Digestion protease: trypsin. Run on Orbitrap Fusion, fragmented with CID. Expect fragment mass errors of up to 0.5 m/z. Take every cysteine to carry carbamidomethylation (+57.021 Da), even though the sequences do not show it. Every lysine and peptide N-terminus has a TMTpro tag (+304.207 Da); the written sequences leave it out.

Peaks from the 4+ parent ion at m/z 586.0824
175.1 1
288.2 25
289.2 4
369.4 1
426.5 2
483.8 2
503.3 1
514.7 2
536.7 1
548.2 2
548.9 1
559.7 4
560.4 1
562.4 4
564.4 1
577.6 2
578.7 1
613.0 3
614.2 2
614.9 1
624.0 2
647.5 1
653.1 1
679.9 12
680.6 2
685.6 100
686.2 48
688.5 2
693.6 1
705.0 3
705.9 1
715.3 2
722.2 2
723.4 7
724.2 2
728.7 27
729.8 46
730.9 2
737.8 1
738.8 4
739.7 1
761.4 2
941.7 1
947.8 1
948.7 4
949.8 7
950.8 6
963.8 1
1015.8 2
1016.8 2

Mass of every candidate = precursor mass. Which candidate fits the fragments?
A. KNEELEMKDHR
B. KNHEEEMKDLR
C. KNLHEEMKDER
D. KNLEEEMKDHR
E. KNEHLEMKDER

Chosen: B (KNHEEEMKDLR). Matches (b and y ions) = 7 for A, 15 for B, 7 for C, 7 for D and 9 for E.

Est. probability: 99%
Assigned peaks: 288.2 y2, 613.0 y7++, 685.6 b9+++, 723.4 b10+++, 948.7 y5-H2O